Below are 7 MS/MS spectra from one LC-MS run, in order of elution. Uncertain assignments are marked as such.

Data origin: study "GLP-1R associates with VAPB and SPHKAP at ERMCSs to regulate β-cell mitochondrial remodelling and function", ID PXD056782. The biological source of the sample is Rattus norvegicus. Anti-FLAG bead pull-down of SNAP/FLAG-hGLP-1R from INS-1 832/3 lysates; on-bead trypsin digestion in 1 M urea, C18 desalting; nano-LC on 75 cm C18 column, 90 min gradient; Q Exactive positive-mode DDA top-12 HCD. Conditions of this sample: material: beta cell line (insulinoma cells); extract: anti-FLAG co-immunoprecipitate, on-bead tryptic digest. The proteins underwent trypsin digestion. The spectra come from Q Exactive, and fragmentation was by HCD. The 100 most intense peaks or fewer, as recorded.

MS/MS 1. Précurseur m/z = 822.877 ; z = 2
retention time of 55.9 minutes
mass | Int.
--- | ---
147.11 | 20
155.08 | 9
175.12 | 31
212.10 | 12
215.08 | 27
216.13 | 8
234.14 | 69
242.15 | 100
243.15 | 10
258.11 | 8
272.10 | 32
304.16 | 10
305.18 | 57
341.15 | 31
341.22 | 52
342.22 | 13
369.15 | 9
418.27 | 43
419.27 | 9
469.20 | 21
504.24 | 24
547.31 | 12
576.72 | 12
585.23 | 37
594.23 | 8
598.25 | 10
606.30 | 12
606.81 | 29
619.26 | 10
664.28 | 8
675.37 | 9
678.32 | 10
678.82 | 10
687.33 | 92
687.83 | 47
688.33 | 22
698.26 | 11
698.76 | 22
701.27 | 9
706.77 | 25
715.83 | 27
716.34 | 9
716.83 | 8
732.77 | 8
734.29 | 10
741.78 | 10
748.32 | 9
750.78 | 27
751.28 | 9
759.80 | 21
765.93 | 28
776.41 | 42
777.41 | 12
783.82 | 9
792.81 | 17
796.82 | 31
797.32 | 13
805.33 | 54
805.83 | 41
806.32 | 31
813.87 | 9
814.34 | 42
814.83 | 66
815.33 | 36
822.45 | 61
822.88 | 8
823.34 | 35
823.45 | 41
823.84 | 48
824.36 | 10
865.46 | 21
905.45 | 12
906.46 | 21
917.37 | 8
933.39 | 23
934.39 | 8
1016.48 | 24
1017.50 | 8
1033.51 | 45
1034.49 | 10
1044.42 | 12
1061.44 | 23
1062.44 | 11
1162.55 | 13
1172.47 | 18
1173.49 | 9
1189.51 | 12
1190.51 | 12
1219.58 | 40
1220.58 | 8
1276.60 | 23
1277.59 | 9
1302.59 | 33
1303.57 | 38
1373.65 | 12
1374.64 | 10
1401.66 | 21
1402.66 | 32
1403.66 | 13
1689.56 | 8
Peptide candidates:
1) [Carbamyl]-GGGGPGGEQETQELASK [likely]
Labelled peaks: y1 = 147.11 | y2 = 234.14 | y3 = 305.18 | y4 = 418.27 | y5 = 547.31 | y6 = 675.37 | y7 = 776.41 | y8 = 905.45 | y9 = 1033.51 | y10 = 1162.55 | y11 = 1219.58 | y12 = 1276.60 | y13 = 1373.65 | y13 2+ = 687.33 | y14 2+ = 715.83 | b3 = 215.08 | b4 = 272.10 | b5 = 369.15 | y2-H2O = 216.13 | y9-NH3 = 1016.48 | y13-H2O 2+ = 678.32 | y13-NH3 2+ = 678.82 | b8-H2O = 594.23 | precursor-H2O 2+ = 813.87 | precursor 2+ = 822.88 | internal GGP = 212.10 | internal PGGE = 341.15 | internal PGGEQ = 469.20 | internal PGGEQE = 598.25 | y4 iso1 = 419.27 | y13 2+ iso1 = 687.83 | y13 2+ iso2 = 688.33 | y14 2+ iso1 = 716.34 | y7 iso1 = 777.41 | y11 iso1 = 1220.58 | y12 iso1 = 1277.59

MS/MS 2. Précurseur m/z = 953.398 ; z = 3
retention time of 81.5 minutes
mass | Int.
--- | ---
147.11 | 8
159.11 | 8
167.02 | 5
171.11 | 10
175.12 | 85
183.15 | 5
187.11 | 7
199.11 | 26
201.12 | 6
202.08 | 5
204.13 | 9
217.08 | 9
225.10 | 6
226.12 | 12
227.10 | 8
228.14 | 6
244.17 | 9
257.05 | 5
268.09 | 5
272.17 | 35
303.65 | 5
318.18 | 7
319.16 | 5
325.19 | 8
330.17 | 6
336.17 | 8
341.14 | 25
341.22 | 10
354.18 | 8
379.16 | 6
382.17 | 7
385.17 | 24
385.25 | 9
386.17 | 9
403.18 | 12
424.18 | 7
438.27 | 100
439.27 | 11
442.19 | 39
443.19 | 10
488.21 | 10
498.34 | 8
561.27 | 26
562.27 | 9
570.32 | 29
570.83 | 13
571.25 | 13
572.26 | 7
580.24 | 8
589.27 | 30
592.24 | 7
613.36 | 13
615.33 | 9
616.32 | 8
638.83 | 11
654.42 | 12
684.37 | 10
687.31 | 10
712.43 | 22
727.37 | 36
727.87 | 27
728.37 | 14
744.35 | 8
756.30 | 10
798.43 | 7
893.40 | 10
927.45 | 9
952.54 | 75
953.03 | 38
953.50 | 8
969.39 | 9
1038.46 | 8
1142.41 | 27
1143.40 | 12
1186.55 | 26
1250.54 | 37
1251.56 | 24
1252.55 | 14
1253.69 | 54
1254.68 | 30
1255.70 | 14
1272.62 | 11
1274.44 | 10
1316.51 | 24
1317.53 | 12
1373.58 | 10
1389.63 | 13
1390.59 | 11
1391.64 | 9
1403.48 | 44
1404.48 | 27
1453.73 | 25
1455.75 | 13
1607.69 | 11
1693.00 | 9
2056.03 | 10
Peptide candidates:
1) HSTSGTDEGDDGDEPGDGSNDVVDLLPR at M+2 [very likely]
Chemical formula: C113H174N34O53; Calculated monoisotopic mass: 2855.1965 Da; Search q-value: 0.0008; Protein match: Cytoskeleton-associated protein 5 (Ckap5, A0A8I6ALB1); Position in protein: 827-854
Labelled peaks: y1 = 175.12 | y2 = 272.17 | y3 = 385.25 | y4 = 498.34 | y5 = 613.36 | y6 = 712.43 | y14 = 1453.73 | y14 2+ = 727.37 | b2 = 225.10 | b6 = 571.25 | b13 = 1274.44 | b14 = 1403.48 | y14 2+ iso1 = 727.87 | y14 2+ iso2 = 728.37 | b14 iso1 = 1404.48

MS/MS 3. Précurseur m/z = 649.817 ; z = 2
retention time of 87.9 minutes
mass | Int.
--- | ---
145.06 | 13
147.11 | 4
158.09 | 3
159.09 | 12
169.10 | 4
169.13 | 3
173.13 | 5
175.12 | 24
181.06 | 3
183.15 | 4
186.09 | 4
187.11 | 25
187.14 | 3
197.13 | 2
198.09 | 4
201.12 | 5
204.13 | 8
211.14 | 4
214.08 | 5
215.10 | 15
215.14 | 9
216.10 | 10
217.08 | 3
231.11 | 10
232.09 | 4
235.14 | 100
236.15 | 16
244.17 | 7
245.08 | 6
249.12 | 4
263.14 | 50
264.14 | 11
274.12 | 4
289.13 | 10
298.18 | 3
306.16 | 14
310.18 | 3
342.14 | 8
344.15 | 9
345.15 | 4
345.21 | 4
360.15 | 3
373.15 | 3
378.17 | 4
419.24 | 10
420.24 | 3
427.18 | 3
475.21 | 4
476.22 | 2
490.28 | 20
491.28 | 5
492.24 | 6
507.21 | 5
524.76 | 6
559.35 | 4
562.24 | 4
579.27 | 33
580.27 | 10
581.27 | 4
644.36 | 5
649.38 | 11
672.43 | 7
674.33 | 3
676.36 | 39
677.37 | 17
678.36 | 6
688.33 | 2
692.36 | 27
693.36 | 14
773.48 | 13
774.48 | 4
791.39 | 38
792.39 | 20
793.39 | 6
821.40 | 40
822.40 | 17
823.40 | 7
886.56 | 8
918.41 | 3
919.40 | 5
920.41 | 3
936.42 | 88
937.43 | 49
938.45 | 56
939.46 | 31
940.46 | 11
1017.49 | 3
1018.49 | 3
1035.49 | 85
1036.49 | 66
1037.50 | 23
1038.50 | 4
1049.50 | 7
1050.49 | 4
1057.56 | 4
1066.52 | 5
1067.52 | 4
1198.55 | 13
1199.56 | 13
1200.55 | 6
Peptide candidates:
1) VYVDEISWMR at M+1 [near certain]
Chemical formula: C59H88N14O17S; Calculated monoisotopic mass: 1296.6173 Da; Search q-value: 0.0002; Protein match: General transcription factor 3C polypeptide 1 (Gtf3c1, Q63505); Position in protein: 873-882
Labelled peaks: y1 = 175.12 | y2 = 306.16 | y3 = 492.24 | y4 = 579.27 | y5 = 692.36 | y6 = 821.40 | y7 = 936.42 | y8 = 1035.49 | y9 = 1198.55 | b2 = 263.14 | y1-NH3 = 158.09 | y2-NH3 = 289.13 | y3-NH3 = 475.21 | y4-NH3 = 562.24 | y7-H2O = 918.41 | y7-NH3 = 919.40 | y8-H2O = 1017.49 | a2 = 235.14 | internal IS-CO = 173.13 | internal VD-CO = 187.11 | internal IS = 201.12 | internal VD = 215.10 | internal DE-CO = 217.08 | internal DE = 245.08 | internal SW = 274.12 | internal VDE = 344.15 | internal YVD = 378.17 | internal YVDE = 507.21 | Imm-W = 159.09 | a2 iso1 = 236.15 | b2 iso1 = 264.14 | internal VDE iso1 = 345.15 | y3-NH3 iso1 = 476.22 | y4 iso1 = 580.27 | y4 iso2 = 581.27 | y5 iso1 = 693.36 | y6 iso1 = 822.40 | y6 iso2 = 823.40 | y7-NH3 iso1 = 920.41 | y7 iso1 = 937.43 | y8-H2O iso1 = 1018.49 | y8 iso1 = 1036.49 | y8 iso2 = 1037.50 | y8 iso3 = 1038.50 | y9 iso1 = 1199.56 | y9 iso2 = 1200.55

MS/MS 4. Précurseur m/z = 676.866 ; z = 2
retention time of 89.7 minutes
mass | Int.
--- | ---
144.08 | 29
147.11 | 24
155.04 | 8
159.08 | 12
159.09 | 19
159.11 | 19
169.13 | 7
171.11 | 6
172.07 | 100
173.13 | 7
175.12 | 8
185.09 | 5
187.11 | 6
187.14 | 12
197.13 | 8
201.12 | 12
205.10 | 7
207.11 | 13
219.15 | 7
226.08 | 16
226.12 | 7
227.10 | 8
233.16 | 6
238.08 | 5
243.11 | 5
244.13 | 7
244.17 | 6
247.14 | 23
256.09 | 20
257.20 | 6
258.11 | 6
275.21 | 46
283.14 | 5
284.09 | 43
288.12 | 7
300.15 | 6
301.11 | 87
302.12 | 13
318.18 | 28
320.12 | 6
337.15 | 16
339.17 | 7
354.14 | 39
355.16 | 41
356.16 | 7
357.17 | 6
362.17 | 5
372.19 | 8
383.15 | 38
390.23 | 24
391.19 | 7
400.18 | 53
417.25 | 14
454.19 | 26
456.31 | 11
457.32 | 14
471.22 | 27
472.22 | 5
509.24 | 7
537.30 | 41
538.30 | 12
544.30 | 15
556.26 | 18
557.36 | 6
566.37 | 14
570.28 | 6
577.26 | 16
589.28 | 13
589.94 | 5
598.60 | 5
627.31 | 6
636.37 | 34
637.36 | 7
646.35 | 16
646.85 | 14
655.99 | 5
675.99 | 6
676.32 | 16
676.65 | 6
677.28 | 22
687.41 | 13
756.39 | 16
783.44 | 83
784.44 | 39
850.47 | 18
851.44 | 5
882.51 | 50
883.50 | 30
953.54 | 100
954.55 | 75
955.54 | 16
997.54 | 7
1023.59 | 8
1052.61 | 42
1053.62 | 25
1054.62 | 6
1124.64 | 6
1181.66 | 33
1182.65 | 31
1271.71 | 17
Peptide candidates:
1) [Carbamyl]-QEVAVFVFDKK [very likely]
Chemical formula: C63H97N15O18; Calculated monoisotopic mass: 1351.7136 Da; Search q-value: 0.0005
Labelled peaks: y1 = 147.11 | y2 = 275.21 | y3 = 390.23 | y4 = 537.30 | y5 = 636.37 | y6 = 783.44 | y7 = 882.51 | y8 = 953.54 | y9 = 1052.61 | y10 = 1181.66 | b1 = 172.07 | b2 = 301.11 | b3 = 400.18 | b4 = 471.22 | b5 = 570.28 | y2-H2O = 257.20 | b2-NH3 = 284.09 | b3-NH3 = 383.15 | b4-NH3 = 454.19 | a1 = 144.08 | a3 = 372.19 | internal VA = 171.11 | internal VF-CO = 219.15 | internal DK = 244.13 | internal VF = 247.14 | internal EVA = 300.15 | internal AVF = 318.18 | internal VFD = 362.17 | internal FDK = 391.19 | internal VAVF = 417.25 | internal FVFD = 509.24 | b2 iso1 = 302.12 | b4 iso1 = 472.22 | y4 iso1 = 538.30 | y6 iso1 = 784.44 | y8 iso1 = 954.55 | y8 iso2 = 955.54 | y9 iso1 = 1053.62 | y9 iso2 = 1054.62

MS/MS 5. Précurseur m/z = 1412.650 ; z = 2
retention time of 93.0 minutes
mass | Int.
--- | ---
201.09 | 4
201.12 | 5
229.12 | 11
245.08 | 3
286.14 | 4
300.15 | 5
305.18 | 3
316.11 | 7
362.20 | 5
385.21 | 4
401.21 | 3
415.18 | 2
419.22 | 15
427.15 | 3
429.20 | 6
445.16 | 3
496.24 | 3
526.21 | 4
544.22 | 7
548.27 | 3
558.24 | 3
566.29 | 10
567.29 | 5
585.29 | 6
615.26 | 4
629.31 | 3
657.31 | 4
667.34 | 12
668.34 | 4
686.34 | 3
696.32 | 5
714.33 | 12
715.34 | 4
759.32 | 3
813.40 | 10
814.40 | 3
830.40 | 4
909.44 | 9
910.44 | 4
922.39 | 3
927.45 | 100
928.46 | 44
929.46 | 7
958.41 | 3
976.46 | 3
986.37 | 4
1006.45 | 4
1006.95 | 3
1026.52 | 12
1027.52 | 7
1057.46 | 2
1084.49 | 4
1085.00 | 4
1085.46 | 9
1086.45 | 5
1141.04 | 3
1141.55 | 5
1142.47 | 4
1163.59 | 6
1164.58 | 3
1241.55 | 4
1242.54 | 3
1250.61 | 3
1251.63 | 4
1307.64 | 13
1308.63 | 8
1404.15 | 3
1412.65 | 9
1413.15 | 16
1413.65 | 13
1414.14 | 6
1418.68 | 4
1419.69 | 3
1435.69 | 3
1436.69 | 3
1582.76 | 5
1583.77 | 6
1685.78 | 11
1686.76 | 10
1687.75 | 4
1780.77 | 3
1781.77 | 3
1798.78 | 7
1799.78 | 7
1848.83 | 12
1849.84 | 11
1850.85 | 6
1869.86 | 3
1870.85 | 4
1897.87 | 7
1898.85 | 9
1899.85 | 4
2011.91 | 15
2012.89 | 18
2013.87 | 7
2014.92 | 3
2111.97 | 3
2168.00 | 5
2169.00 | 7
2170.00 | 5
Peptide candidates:
1) VEAEDVGVYYCAN[Deamidated]LQELPYTFGGGTK [toss-up]
2) VEAEDVGVYYCANLQ[Deamidated]ELPYTFGGGTK [long shot]
Same sequence; the site is what is uncertain.
Labelled peaks for the first candidate: y3 = 305.18 | y4 = 362.20 | y5 = 419.22 | y6 = 566.29 | y7 = 667.34 | y8 = 830.40 | y9 = 927.45 | y21 2+ = 1141.04 | b2 = 229.12 | b3 = 300.15 | b4 = 429.20 | b5 = 544.22 | b17 = 1897.87 | y5-H2O = 401.21 | y6-H2O = 548.27 | y9-H2O = 909.44 | b5-H2O = 526.21 | a2 = 201.12 | a17 = 1869.86 | precursor-NH3 2+ = 1404.15 | precursor 2+ = 1412.65 | internal EA = 201.09 | internal ED = 245.08 | internal AED = 316.11 | internal AEDV = 415.18 | internal EAED = 445.16 | y6 iso1 = 567.29 | y7 iso1 = 668.34 | y9-H2O iso1 = 910.44 | y9 iso1 = 928.46 | y9 iso2 = 929.46 | y21 2+ iso1 = 1141.55 | precursor 2+ iso1 = 1413.15 | precursor 2+ iso2 = 1413.65 | precursor 2+ iso3 = 1414.14 | a17 iso1 = 1870.85

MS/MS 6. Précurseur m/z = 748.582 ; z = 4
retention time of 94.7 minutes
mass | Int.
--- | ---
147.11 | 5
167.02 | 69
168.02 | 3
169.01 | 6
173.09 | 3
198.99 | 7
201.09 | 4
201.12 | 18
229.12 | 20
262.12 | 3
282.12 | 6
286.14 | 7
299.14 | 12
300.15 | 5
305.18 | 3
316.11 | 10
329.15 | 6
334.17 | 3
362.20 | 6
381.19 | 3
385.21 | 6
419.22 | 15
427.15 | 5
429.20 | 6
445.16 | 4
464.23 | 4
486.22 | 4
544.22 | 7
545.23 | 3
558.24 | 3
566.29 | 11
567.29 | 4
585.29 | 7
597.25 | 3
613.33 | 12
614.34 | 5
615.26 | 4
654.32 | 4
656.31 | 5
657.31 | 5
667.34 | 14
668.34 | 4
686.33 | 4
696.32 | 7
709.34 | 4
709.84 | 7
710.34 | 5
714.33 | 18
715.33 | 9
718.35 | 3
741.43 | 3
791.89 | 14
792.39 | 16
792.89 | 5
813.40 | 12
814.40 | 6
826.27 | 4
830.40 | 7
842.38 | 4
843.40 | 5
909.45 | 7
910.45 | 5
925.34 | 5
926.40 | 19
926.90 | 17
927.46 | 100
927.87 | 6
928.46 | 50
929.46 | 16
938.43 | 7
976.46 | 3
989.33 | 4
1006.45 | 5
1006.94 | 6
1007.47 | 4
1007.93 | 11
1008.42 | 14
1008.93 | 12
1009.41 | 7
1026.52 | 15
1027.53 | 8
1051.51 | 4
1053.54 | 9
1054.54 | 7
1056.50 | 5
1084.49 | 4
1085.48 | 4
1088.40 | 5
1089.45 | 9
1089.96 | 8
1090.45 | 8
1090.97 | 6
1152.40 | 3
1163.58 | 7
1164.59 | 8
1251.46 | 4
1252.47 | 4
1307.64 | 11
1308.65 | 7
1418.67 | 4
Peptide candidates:
1) VEAEDVGVYYCMQQ[Deamidated]REYPYTFGGGTK [toss-up]
2) VEAEDVGVYYCMQ[Deamidated]QREYPYTFGGGTK [long shot]
3) VEAEDVGVYYCMQQREYPYTFGGGTK at M+1 [long shot]
The 1 Da shift has two readings: isotope or deamidation.
Labelled peaks for the first candidate: y1 = 147.11 | y3 = 305.18 | y4 = 362.20 | y5 = 419.22 | y6 = 566.29 | y7 = 667.34 | y7 2+ = 334.17 | y8 = 830.40 | y9 = 927.46 | y9 2+ = 464.23 | b2 = 229.12 | b3 = 300.15 | b4 = 429.20 | y4-NH3 2+ = 173.09 | y9-H2O = 909.45 | a2 = 201.12 | internal FGG = 262.12 | internal AED = 316.11 | internal EAED = 445.16 | y7 iso1 = 668.34 | y9-H2O iso1 = 910.45 | y9 iso1 = 928.46 | y9 iso2 = 929.46

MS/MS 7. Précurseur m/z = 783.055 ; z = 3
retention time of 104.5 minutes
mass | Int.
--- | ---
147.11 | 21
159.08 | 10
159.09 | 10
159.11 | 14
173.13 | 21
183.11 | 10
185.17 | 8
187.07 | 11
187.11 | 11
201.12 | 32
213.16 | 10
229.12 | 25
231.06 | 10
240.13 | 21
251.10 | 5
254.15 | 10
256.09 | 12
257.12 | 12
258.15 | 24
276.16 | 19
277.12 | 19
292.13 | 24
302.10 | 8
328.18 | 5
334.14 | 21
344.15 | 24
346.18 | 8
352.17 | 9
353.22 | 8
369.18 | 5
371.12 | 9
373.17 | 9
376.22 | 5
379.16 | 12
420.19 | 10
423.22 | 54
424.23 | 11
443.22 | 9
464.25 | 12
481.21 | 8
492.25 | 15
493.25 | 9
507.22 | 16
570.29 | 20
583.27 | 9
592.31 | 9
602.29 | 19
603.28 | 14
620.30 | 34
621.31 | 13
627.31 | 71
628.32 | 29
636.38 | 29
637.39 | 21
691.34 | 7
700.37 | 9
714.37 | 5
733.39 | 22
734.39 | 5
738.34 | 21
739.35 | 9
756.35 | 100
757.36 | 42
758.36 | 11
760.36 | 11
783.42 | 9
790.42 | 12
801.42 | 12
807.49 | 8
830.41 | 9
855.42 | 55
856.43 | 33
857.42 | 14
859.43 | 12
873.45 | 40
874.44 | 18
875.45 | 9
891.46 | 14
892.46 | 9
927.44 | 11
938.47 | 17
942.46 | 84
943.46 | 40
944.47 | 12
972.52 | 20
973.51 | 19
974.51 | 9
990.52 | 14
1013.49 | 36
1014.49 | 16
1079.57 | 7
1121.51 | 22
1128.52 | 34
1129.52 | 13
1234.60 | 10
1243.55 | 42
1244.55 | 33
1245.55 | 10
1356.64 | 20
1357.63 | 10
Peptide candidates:
1) ISYQQLGTVLDDASVEGFFEK at M+1 [near certain]
Chemical formula: C106H160N24O36; Calculated monoisotopic mass: 2345.1427 Da; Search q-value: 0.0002
Labelled peaks: y1 = 147.11 | y2 = 276.16 | y3 = 423.22 | y4 = 570.29 | y5 = 627.31 | y6 = 756.35 | y7 = 855.42 | y8 = 942.46 | y9 = 1013.49 | y10 = 1128.52 | y11 = 1243.55 | y12 = 1356.64 | b2 = 201.12 | b4 = 492.25 | b5 = 620.30 | b6 = 733.39 | b7 = 790.42 | b8 = 891.46 | b9 = 990.52 | y2-H2O = 258.15 | y6-H2O = 738.34 | b2-H2O = 183.11 | b3-H2O = 346.18 | b5-H2O = 602.29 | b5-NH3 = 603.28 | b8-H2O = 873.45 | b9-H2O = 972.52 | b9-NH3 = 973.51 | a2 = 173.13 | a4 = 464.25 | internal GT = 159.08 | internal SV-CO = 159.11 | internal VL-CO = 185.17 | internal DA = 187.07 | internal SV = 187.11 | internal VL = 213.16 | internal LD = 229.12 | internal DD = 231.06 | internal SY = 251.10 | internal QQ = 257.12 | internal FE = 277.12 | internal YQ = 292.13 | internal DDA = 302.10 | internal VLD = 328.18 | internal EGF = 334.14 | internal LDD = 344.15 | internal GFF = 352.17 | internal DASV = 373.17 | internal SYQ = 379.16 | internal YQQ = 420.19 | internal VLDD = 443.22 | internal EGFF = 481.21 | internal SYQQ = 507.22 | y3 iso1 = 424.23 | b4 iso1 = 493.25 | b5 iso1 = 621.31 | y5 iso1 = 628.32 | b6 iso1 = 734.39 | y6-H2O iso1 = 739.35 | y6 iso1 = 757.36 | y6 iso2 = 758.36 | y7 iso1 = 856.43 | b8-H2O iso1 = 874.44 | b8-H2O iso2 = 875.45 | b8 iso1 = 892.46 | y8 iso1 = 943.46 | b9-NH3 iso1 = 974.51 | y9 iso1 = 1014.49 | y10 iso1 = 1129.52 | y11 iso1 = 1244.55 | y11 iso2 = 1245.55 | y12 iso1 = 1357.63